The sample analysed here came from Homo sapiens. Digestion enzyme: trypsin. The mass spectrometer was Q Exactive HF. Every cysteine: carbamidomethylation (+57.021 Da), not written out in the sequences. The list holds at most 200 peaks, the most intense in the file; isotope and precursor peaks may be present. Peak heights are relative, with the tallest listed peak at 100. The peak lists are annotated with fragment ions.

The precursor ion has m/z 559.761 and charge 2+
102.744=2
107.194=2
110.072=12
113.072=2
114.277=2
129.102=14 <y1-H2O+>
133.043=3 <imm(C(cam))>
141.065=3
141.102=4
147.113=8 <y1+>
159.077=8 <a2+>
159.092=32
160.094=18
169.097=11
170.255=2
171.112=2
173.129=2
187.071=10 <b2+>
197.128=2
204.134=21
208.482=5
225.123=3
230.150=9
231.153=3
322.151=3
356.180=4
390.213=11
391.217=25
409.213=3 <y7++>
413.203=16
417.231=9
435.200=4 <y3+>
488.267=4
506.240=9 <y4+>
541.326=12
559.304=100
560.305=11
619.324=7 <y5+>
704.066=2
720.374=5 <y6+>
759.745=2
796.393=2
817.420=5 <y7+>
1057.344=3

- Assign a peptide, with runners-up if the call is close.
  GEDPTIACQK
How sure: 99%

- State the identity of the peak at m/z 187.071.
  The ion at m/z 187.071 is b2+, corresponding to the first 2 residues (GE), charge 1+.

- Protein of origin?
  N(4)-(beta-N-acetylglucosaminyl)-L-asparaginase (AGA, P20933), residues 279 to 288.

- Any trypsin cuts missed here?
  No, none.

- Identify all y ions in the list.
  y1, y3, y4, y5, y6 and y7.